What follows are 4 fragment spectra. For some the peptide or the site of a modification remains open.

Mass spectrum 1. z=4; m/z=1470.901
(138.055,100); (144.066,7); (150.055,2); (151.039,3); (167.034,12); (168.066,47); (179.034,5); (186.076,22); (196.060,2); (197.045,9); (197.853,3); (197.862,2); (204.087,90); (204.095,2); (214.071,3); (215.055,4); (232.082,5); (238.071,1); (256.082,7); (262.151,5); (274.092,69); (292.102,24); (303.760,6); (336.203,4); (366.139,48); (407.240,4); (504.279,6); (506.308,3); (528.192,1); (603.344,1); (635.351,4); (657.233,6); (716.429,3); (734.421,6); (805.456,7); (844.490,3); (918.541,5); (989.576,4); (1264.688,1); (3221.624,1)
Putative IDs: no reliable match

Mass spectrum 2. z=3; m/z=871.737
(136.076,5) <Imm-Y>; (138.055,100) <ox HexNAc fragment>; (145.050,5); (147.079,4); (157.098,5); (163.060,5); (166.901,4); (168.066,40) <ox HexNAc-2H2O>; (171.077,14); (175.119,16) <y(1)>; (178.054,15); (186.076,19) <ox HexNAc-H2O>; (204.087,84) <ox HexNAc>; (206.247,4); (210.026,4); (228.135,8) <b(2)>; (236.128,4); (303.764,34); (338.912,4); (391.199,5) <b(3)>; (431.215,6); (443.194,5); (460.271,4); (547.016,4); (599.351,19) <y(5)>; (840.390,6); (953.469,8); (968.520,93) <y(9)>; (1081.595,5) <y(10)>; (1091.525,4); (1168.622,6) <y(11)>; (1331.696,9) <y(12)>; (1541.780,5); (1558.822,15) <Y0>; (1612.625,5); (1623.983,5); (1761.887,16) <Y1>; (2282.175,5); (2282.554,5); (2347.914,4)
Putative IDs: {"LN(+1054.37)YSLPSGQPVEVR": "90%"}
Modified residues: an N-glycan of composition HexNAc2Hex4 on N2 | Monoisotopic mass: 2612.1851 Da | Explained intensity: 72%

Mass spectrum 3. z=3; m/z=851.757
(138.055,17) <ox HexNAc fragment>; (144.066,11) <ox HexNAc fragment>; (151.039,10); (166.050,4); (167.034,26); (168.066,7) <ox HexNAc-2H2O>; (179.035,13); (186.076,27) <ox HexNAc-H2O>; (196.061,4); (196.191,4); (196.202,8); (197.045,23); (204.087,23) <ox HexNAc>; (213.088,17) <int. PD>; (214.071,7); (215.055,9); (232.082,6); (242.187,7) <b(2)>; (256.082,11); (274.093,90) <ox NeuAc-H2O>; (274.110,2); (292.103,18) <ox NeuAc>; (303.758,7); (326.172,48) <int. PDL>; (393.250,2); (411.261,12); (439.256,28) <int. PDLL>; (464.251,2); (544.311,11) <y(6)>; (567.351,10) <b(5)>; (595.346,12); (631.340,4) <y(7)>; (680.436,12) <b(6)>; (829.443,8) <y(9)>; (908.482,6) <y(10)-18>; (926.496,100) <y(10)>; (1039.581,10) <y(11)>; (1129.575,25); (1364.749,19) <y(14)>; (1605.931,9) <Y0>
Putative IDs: {"LKPDLLPPTSPGVGSK, carrying O-linked sugar of composition HexNAc1Hex1NeuAc2 (+947.323 Da) at an undetermined site": "90%"}

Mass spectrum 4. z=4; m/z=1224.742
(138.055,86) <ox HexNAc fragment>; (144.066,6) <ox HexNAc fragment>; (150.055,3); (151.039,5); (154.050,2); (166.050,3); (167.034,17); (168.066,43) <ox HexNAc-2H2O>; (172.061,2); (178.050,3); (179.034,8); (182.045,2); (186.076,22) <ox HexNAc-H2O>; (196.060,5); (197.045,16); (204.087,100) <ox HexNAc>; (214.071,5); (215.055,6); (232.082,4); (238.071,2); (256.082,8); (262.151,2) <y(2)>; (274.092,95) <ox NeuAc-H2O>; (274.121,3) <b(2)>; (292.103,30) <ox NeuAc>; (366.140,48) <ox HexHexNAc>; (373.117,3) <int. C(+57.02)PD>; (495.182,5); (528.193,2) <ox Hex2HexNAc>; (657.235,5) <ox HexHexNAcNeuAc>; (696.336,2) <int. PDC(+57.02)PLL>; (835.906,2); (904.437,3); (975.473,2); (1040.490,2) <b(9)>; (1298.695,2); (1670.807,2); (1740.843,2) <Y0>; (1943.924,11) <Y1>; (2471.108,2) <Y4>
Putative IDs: {"LC(+57.02)PDC(+57.02)PLLAPLNDSR with an N-glycan of about 3155 Da, composition not settled": "90%"}

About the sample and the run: Sample organism: Equus caballus. Label-free proteomics of horse cheek tooth dental pulp to characterise protein changes with ageing and dental disease. Teeth came from mature adult, old healthy and diseased (apical infection) horses, with old healthy teeth as age-matched controls for disease. Cleaved with trypsin. Instrument = Q Exactive HF.